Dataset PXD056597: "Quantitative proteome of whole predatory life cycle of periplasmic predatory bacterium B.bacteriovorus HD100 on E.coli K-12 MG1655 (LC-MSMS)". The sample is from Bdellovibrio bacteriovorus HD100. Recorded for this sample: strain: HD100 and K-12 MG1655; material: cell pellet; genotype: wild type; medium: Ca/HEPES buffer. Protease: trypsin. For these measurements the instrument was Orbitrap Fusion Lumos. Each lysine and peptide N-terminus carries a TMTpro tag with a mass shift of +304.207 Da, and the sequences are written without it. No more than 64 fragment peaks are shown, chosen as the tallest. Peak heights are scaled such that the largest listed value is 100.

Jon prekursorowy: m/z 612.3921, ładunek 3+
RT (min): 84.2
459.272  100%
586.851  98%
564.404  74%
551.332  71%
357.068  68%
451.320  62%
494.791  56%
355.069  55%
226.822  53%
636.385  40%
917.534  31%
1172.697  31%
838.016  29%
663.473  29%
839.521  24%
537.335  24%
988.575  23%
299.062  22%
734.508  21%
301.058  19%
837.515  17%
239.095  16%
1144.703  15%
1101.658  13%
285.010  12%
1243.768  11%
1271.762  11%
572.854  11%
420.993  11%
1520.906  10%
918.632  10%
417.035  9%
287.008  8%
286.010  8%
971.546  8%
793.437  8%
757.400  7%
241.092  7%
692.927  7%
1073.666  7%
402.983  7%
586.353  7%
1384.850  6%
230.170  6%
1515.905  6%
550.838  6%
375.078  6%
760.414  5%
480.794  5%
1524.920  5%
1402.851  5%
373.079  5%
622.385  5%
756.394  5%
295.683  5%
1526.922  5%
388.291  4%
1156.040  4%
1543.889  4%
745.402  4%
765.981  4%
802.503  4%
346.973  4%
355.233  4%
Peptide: REVLDALAVLK
Match confidence: confident, 99%
Also possible: nothing close
Modified residues: only the fixed ones
Elemental formula: C71[13C]14H149N17[15N]4O22
Precursor mass error: +0.4 ppm
Cleavages seen: 8 of 10
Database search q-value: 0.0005
From protein: DNA 3'-5' helicase (Bd3139, Q6MIL6)
Species: Bdellovibrio bacteriovorus
Measured neutral mass: 1834.154 Da
Order not shown by the fragments: R1-E2, V3-L4
Peak assignments: 295.683 b2²⁺, 355.233 ALAV internal, 451.320 y1, 459.272 b5²⁺, 494.791 b6²⁺, 551.332 b7²⁺, 564.404 y2, 586.851 b8²⁺, 636.385 b9²⁺, 663.473 y3, 692.927 b10²⁺, 734.508 y4, 802.503 b4, 917.534 b5, 918.632 y6, 971.546 b6-NH3, 988.575 b6, 1073.666 a7, 1101.658 b7, 1144.703 a8, 1172.697 b8, 1243.768 a9, 1271.762 b9, 1384.850 b10